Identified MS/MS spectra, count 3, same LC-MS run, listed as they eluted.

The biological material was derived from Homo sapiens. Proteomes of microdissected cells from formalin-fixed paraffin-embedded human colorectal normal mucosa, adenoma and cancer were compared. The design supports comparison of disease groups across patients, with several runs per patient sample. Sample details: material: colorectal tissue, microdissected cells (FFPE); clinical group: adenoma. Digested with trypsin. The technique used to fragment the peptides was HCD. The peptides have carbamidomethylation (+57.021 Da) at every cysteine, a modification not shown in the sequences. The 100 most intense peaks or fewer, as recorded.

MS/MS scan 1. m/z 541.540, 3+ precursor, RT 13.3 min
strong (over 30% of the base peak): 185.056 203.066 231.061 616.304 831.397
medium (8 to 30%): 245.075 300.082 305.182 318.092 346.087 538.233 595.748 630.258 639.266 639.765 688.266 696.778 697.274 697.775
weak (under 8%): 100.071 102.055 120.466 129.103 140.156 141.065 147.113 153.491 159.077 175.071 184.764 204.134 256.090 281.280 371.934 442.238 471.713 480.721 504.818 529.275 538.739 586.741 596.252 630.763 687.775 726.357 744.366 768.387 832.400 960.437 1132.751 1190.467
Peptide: DDDSDDESQSSHTGK
Assignment confidence: 99%
Explained peaks: y1 at 147.113; y2 at 204.134; y3 at 305.182; y4 at 442.238; y5 at 529.275; y6 at 616.304; y7 at 744.366; y8 at 831.397; y9 at 960.437; y9^2 at 480.721; y10^2 at 538.233; y11^2 at 595.748; y12^2 at 639.266; y13^2 at 696.778; b2 at 231.061; b3 at 346.087; y1-H2O at 129.103; y7-H2O at 726.357; y9-H2O^2 at 471.713; y11-H2O^2 at 586.741; y12-H2O^2 at 630.258; y13-H2O^2 at 687.775; y13-NH3^2 at 688.266; a2 at 203.066; a3 at 318.092; TG-H2O internal at 141.065; TG internal at 159.077; SS internal at 175.071; DE internal at 245.075; imm. E at 102.055; y10^2 M+1 at 538.739; y11^2 M+1 at 596.252; y12-H2O^2 M+1 at 630.763; y12^2 M+1 at 639.765; y13^2 M+1 at 697.274; y13^2 M+2 at 697.775; y8 M+1 at 832.400

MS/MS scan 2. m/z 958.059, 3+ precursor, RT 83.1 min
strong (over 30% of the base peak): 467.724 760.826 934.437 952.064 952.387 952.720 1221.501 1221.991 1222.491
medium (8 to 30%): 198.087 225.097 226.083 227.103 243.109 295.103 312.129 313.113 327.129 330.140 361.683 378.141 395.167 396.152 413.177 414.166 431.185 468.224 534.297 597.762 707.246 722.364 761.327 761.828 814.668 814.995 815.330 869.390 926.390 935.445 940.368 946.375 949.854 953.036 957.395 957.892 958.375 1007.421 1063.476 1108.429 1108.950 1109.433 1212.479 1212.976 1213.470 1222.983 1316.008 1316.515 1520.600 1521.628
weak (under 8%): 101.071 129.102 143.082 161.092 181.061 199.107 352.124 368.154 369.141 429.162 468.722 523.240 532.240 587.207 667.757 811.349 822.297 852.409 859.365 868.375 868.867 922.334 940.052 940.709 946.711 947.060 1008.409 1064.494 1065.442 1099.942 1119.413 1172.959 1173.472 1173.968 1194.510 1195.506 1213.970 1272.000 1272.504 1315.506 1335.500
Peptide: QNSTPESDYDNTPNDMEPDGMGSSRK
Assignment confidence: 99%
Explained peaks: y5 at 534.297; y7 at 722.364; y7^2 at 361.683; y9 at 934.437; y9^2 at 467.724; y10 at 1063.476; y10^2 at 532.240; y11 at 1194.510; y11^2 at 597.762; y14^2 at 760.826; y15^2 at 811.349; y16^2 at 868.375; y18^2 at 1007.421; y20^2 at 1108.429; y21^2 at 1172.959; y22^2 at 1221.501; y23^2 at 1272.000; y24^2 at 1315.506; b2 at 243.109; b3 at 330.140; b4 at 431.185; y1-H2O at 129.102; y10-H2O^2 at 523.240; y16-H2O^2 at 859.365; y20-NH3^2 at 1099.942; y22-H2O^2 at 1212.479; b2-H2O at 225.097; b2-NH3 at 226.083; b3-H2O at 312.129; b3-NH3 at 313.113; b4-H2O at 413.177; b4-NH3 at 414.166; b10-H2O at 1119.413; b12-NH3 at 1335.500; a1 at 101.071; precursor-H2O^3 at 952.064; TP internal at 199.107; PE internal at 227.103; PND internal at 327.129; PESD internal at 429.162; PNDME internal at 587.207; PESDYD internal at 707.246; y9^2 M+1 at 468.224; y9^2 M+2 at 468.722; y14^2 M+1 at 761.327; y14^2 M+2 at 761.828; y9 M+1 at 935.445; y11 M+1 at 1195.506; y22-H2O^2 M+1 at 1212.976; y22-H2O^2 M+2 at 1213.470; y22-H2O^2 M+3 at 1213.970; y23^2 M+1 at 1272.504; y24^2 M+1 at 1316.008; y24^2 M+2 at 1316.515

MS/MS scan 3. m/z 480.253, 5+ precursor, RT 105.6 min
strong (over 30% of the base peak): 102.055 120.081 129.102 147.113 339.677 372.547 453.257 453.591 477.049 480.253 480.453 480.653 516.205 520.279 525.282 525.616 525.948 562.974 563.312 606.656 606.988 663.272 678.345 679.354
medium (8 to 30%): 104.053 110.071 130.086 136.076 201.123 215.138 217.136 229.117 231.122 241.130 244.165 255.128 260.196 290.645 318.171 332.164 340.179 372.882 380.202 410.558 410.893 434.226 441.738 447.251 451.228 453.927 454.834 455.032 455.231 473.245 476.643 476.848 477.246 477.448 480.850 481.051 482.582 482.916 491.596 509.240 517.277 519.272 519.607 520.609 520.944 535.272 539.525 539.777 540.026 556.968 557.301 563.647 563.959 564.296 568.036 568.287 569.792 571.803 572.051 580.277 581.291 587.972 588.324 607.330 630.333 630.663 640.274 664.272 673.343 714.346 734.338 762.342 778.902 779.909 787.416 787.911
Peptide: NKHEAMITDLEERLRREEK
Assignment confidence: 99%
Explained peaks: y1 at 147.113; y8^3 at 372.547; y10^3 at 453.257; y11^3 at 491.596; y12^2 at 787.416; y12^3 at 525.282; y13^3 at 562.974; y14^3 at 606.656; y15^3 at 630.333; y16^3 at 673.343; b3 at 380.202; b4 at 509.240; b4^2 at 255.128; b5 at 580.277; b5^2 at 290.645; y1-H2O at 129.102; y1-NH3 at 130.086; y12-NH3^2 at 778.902; b10-H2O^2 at 568.287; precursor-H2O^5 at 476.643; precursor-NH3^5 at 476.848; precursor^5 at 480.253; imm. E at 102.055; imm. M at 104.053; imm. H at 110.071; y8^3 M+1 at 372.882; y10^3 M+1 at 453.591; y10^3 M+2 at 453.927; precursor-NH3^5 M+1 at 477.049; precursor-NH3^5 M+2 at 477.246; precursor-NH3^5 M+3 at 477.448; precursor^5 M+1 at 480.453; precursor^5 M+2 at 480.653; precursor^5 M+3 at 480.850; y12^3 M+1 at 525.616; y12^3 M+2 at 525.948; y13^3 M+1 at 563.312; y13^3 M+2 at 563.647; y14^3 M+1 at 606.988; y15^3 M+1 at 630.663; y12^2 M+1 at 787.911